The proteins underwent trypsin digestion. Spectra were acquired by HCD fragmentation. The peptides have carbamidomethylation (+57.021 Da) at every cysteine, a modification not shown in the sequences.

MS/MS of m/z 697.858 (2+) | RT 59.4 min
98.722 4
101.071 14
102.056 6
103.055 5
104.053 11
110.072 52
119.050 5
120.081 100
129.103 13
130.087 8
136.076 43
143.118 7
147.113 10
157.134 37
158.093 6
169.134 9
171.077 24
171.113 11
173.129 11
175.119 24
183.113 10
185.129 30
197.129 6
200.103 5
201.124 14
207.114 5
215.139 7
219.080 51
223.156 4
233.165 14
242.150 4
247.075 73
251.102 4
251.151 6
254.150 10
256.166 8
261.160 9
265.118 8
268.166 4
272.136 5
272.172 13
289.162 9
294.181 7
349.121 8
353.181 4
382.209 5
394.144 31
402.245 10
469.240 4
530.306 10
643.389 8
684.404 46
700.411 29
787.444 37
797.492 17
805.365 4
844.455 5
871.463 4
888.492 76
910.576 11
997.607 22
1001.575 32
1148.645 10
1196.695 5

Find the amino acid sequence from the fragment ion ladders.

Precursor: m/z 697.858; charge: 2+; neutral mass: 1393.701 Da.

y ladder as read from the C-terminus, with water plus a proton (19.018) as the base:
y1 175.119: +156.101 = R
y2 289.162: +114.043 = N
y3 402.245: +113.083 = L/I
y4 530.306: +128.061 = Q
y5 643.389: +113.083 = L/I
y6 700.411: +57.022 = G
y7 787.444: +87.033 = S
y8 888.492: +101.048 = T
y9 1001.575: +113.083 = L/I
y10 1148.645: +147.070 = F
What remains between the final y ion and the whole peptide (MH+)? 246.06 = a gap, perhaps D + M

b series, N-terminal residue first, counted from a proton (1.007):
b2 247.075: +246.068 = a gap, perhaps D + M
b3 394.144: +147.069 = F

These singly charged ions give only part of the sequence: [gap 246.068]FLTSGLQLNR. Leu and Ile weigh the same, so both are written L.

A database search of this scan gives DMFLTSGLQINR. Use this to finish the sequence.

DM weighs 246.067, for the gap of 246.068.
The whole peptide comes to 1393.702 Da, against 1393.701 measured.

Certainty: 99%
Peak labels: Imm-Q (101.071); Imm-M (104.053); Imm-F (120.081); int. GL-CO (143.118); y_1-NH3 (158.093); int. GL (171.113); y_1 (175.119); int. LT-H2O (197.129); int. LT (215.139); a_2 (219.080); int. FL-CO (233.165); int. LQ (242.150); b_2 (247.075); int. FL (261.160); y_2-NH3 (272.136); y_2 (289.162); b_3 (394.144); y_3 (402.245); y_4 (530.306); y_5 (643.389); y_6 (700.411); y_7 (787.444); y_8-NH3 (871.463); y_8 (888.492); y_9 (1001.575); y_10 (1148.645)